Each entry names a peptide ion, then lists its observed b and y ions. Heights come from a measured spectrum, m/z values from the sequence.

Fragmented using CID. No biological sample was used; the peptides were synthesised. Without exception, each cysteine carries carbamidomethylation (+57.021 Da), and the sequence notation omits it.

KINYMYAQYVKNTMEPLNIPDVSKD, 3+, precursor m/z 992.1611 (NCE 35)
325.67	2% "b5²⁺"
349.17	5% "y3"
356.23	2% "b3"
448.24	12% "y4"
519.29	3% "b4"
549.30	5% "y10²⁺"
563.27	3% "y5"
588.28	3% "b9²⁺"
613.82	1% "y11²⁺"
637.82	6% "b10²⁺"
650.33	14% "b5"
660.32	76% "y6"
679.34	1% "y12²⁺"
701.86	3% "b11²⁺"
729.86	3% "y13²⁺"
758.88	8% "b12²⁺"
773.40	13% "y7"
786.88	5% "y14²⁺"
809.41	9% "b13²⁺"
813.40	15% "b6"
850.93	7% "y15²⁺"
874.93	26% "b14²⁺"
884.43	15% "b7"
887.45	17% "y8"
900.46	7% "y16²⁺"
939.45	61% "b15²⁺"
982.00	12% "y17²⁺"
1000.53	3% "y9"
1012.49	18% "b8"
1044.52	9% "b17²⁺"
1046.03	6% "y18²⁺"
1081.54	16% "y19²⁺"
1097.58	100% "y10"
1101.54	26% "b18²⁺"
1158.08	100% "b19²⁺"
1163.08	19% "y20²⁺"
1175.56	19% "b9"
1206.61	3% "b20²⁺"
1226.63	23% "y11"
1228.60	24% "y21²⁺"
1264.12	26% "b21²⁺"
1274.62	43% "b10"
1310.13	12% "y22²⁺"
1313.66	12% "b22²⁺"
1357.17	7% "b23²⁺"
1357.67	26% "y12"
1367.15	40% "y23²⁺"
1402.72	6% "b11"
1423.69	35% "y24²⁺"
1458.71	9% "y13"
1516.76	1% "b12"
1572.76	13% "y14"
1700.85	4% "y15"
1748.85	2% "b14"
1799.92	1% "y16"
1877.89	5% "b15"

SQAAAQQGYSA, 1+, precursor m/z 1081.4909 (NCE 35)
340.15	3% "y3"
429.21	12% "b5"
525.23	37% "y5"
557.27	27% "b6"
653.29	49% "y6"
685.33	100% "b7"
724.33	56% "y7"
742.35	24% "b8"
795.36	32% "y8"
866.40	40% "y9"
905.41	2% "b9"
992.44	3% "b10"
994.46	6% "y10"

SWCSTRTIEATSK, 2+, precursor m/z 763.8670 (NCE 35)
234.14	12% "y2"
274.12	12% "b2"
324.68	4% "y6²⁺"
335.19	21% "y3"
375.21	4% "y7²⁺"
389.67	6% "b6²⁺"
406.23	38% "y4"
434.15	10% "b3"
440.19	4% "b7²⁺"
453.26	4% "y8²⁺"
496.73	6% "b8²⁺"
503.78	10% "y9²⁺"
521.18	6% "b4"
535.27	29% "y5"
547.30	10% "y10²⁺"
561.26	8% "b9²⁺"
596.77	6% "b10²⁺"
622.23	4% "b5"
627.31	27% "y11²⁺"
647.30	8% "b11²⁺"
648.36	19% "y6"
690.81	27% "b12²⁺"
720.35	52% "y12²⁺"
749.40	13% "y7"
778.33	10% "b6"
879.38	12% "b7"
905.51	8% "y8"
992.46	40% "b8"
1006.55	10% "y9"
1093.58	25% "y10"
1121.50	100% "b9"
1192.54	42% "b10"
1253.62	25% "y11"
1293.59	42% "b11"
1380.62	38% "b12"

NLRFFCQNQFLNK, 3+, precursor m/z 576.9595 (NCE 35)
228.13	9% "b2"
261.16	27% "y2"
325.19	8% "y5²⁺"
339.69	6% "b5²⁺"
374.24	20% "y3"
382.21	6% "y6²⁺"
384.24	11% "b3"
419.71	17% "b6²⁺"
446.24	10% "y7²⁺"
483.73	32% "b7²⁺"
521.31	43% "y4"
526.25	27% "y8²⁺"
531.30	13% "b4"
540.76	27% "b8²⁺"
599.79	7% "y9²⁺"
604.79	31% "b9²⁺"
649.37	27% "y5"
673.32	12% "y10²⁺"
678.37	70% "b5"
734.86	65% "b11²⁺"
751.37	100% "y11²⁺"
763.41	36% "y6"
791.88	47% "b12²⁺"
807.91	7% "y12²⁺"
838.40	11% "b6"
891.47	19% "y7"
966.46	7% "b7"
1051.50	3% "y8"
1080.50	2% "b8"
1208.56	1% "b9"

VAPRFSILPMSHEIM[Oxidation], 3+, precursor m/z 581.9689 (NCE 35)
166.05	1% "y1"
279.14	2% "y2"
386.23	3% "b7²⁺"
408.18	1% "y3"
430.69	100% "y7²⁺"
442.77	35% "b8²⁺"
487.23	10% "y8²⁺"
491.30	5% "b9²⁺"
545.24	1% "y4"
556.82	4% "b10²⁺"
632.27	3% "y5"
658.37	2% "b6"
668.86	1% "b12²⁺"
733.38	3% "b13²⁺"
763.31	3% "y6"
771.45	18% "b7"
787.40	38% "y13²⁺"
789.93	81% "b14²⁺"
860.36	66% "y7"
884.54	39% "b8"
973.45	1% "y8"

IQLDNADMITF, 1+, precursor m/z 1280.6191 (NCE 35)
470.26	1% "b4"
511.26	2% "y4"
655.34	5% "b6"
697.32	2% "y6"
770.37	10% "b7"
811.37	6% "y7"
901.41	28% "b8"
926.39	2% "y8"
1014.49	100% "b9"
1039.48	9% "y9"
1115.54	41% "b10"

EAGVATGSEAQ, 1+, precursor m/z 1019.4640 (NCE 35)
357.18	3% "b4"
428.21	14% "b5"
434.19	2% "y4"
491.21	8% "y5"
529.26	6% "b6"
586.28	3% "b7"
592.26	61% "y6"
663.29	51% "y7"
673.32	23% "b8"
762.36	3% "y8"
802.36	47% "b9"
819.38	36% "y9"
873.39	100% "b10"
890.42	2% "y10"

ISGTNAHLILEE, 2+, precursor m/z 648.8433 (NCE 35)
201.12	3% "b2"
277.10	12% "y2"
341.17	1% "b7²⁺"
359.19	1% "b4"
377.21	5% "y6²⁺"
390.19	25% "y3"
397.71	2% "b8²⁺"
454.25	5% "b9²⁺"
469.75	2% "y8²⁺"
473.24	3% "b5"
503.27	6% "y4"
510.80	9% "b10²⁺"
520.27	5% "y9²⁺"
544.27	3% "b6"
548.79	4% "y10²⁺"
575.32	46% "b11²⁺"
592.30	10% "y11²⁺"
616.36	10% "y5"
681.33	5% "b7"
753.41	6% "y6"
794.42	17% "b8"
824.45	5% "y7"
907.50	100% "b9"
938.49	6% "y8"
1020.58	79% "b10"
1039.54	2% "y9"
1096.56	15% "y10"
1149.63	23% "b11"
1183.60	6% "y11"

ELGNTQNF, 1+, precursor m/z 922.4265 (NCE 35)
280.13	6% "y2"
408.19	64% "y3"
509.24	36% "y4"
515.25	44% "b5"
623.28	17% "y5"
643.30	72% "b6"
680.30	69% "y6"
757.35	100% "b7"
793.38	6% "y7"

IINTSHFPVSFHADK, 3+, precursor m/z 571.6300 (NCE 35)
227.18	6% "b2"
442.27	2% "b4"
450.73	4% "y8²⁺"
455.74	1% "b8²⁺"
470.24	1% "y4"
505.28	2% "b9²⁺"
524.27	2% "y9²⁺"
529.30	2% "b5"
548.79	1% "b10²⁺"
592.80	2% "y10²⁺"
617.30	1% "y5"
636.31	3% "y11²⁺"
666.36	1% "b6"
686.84	6% "y12²⁺"
704.34	4% "y6"
726.38	4% "b13²⁺"
743.86	100% "y13²⁺"
783.89	3% "b14²⁺"
800.40	11% "y14²⁺"
813.43	2% "b7"
900.46	3% "y8"

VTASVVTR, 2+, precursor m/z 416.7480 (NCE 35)
175.12	6% "y1"
201.12	37% "b2"
272.16	1% "b3"
276.17	6% "y2"
316.69	3% "y6²⁺"
359.19	7% "b4"
367.21	5% "y7²⁺"
375.24	34% "y3"
458.26	12% "b5"
474.30	13% "y4"
557.33	2% "b6"
561.34	24% "y5"
632.37	100% "y6"
658.38	1% "b7"
733.42	10% "y7"

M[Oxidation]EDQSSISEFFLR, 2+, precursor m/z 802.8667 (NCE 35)
277.09	14% "b2"
288.20	14% "y2"
392.11	16% "b3"
435.27	46% "y3"
456.25	4% "y7²⁺"
499.77	2% "y8²⁺"
520.17	30% "b4"
543.28	4% "y9²⁺"
582.34	100% "y4"
607.20	34% "b5"
664.83	11% "y11²⁺"
694.23	19% "b6"
711.38	44% "y5"
729.35	14% "y12²⁺"
798.41	62% "y6"
894.35	9% "b8"
911.50	48% "y7"
998.53	73% "y8"
1023.39	22% "b9"
1085.56	64% "y9"
1170.46	18% "b10"
1213.62	29% "y10"
1317.53	8% "b11"
1328.65	26% "y11"
1430.61	16% "b12"
1457.69	2% "y12"

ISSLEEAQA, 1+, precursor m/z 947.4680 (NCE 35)
418.19	2% "y4"
530.28	7% "b5"
547.24	3% "y5"
659.32	11% "b6"
660.32	7% "y6"
730.36	35% "b7"
747.35	9% "y7"
834.38	2% "y8"
858.42	100% "b8"